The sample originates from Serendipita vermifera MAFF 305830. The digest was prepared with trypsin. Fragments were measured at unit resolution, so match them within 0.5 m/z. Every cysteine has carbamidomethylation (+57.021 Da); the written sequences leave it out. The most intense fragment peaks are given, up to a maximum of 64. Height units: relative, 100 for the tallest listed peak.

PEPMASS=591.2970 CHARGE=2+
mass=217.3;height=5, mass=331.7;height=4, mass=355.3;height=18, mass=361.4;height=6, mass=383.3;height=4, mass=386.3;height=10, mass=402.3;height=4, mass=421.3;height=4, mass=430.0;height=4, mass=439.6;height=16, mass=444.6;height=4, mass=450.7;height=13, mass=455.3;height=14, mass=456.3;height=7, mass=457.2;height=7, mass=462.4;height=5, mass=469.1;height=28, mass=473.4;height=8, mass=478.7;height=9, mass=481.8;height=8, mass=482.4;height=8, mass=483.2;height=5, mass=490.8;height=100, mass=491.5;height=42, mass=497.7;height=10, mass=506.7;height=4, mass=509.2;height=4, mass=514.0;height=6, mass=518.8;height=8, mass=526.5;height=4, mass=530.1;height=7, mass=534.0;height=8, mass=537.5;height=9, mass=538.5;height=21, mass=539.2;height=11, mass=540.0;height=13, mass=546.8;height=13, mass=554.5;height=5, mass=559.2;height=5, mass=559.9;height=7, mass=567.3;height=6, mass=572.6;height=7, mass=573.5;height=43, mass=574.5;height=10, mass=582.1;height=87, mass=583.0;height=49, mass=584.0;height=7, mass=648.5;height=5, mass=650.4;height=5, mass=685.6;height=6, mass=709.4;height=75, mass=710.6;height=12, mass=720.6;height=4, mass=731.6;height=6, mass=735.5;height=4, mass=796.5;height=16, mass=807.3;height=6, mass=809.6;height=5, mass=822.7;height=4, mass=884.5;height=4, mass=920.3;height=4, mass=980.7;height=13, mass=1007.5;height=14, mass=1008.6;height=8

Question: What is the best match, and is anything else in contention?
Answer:
1. SNPSSPPAAPTR | 0.95

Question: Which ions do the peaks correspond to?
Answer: y3-H2O or y7 2+ 355.3; b4 386.3; b5-H2O 455.3; b5 473.4; y10 2+ 490.8; precursor-H2O 2+ 582.1; b7-NH3 650.4; y7 709.4; y7 iso1 710.6; y8 796.5; b9 809.6; y10 980.7; b11 1007.5; b11 iso1 1008.6

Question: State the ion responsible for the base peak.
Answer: Ion y10 2+ is the peak at m/z 490.8: the last 10 residues (PSSPPAAPTR), charge 2+.

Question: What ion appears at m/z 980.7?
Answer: m/z: 980.7 | Ion: y10 | Description: the last 10 residues (PSSPPAAPTR), charge 1+